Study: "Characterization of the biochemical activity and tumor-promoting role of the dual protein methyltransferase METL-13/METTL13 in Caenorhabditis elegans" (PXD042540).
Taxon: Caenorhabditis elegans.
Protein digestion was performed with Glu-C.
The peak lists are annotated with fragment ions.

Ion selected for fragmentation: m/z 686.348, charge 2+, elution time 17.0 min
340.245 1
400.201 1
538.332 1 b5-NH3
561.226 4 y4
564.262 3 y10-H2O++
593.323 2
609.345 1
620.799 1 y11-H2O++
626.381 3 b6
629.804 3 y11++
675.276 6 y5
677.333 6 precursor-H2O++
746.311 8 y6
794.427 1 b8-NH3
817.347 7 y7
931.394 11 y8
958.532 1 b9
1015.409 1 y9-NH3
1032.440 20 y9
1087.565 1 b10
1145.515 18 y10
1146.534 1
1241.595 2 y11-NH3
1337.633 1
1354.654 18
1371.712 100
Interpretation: ILLTNAANFEHE (secure, 99%)
PTMs: none
Elemental formula: C61H94N16O20
Calculated mass: 1370.6830 Da
Intensity explained: 44%
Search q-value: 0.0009
Taxon: Caenorhabditis elegans
Precursor neutral mass: 1370.681 Da
Order taken from the database: H11-E12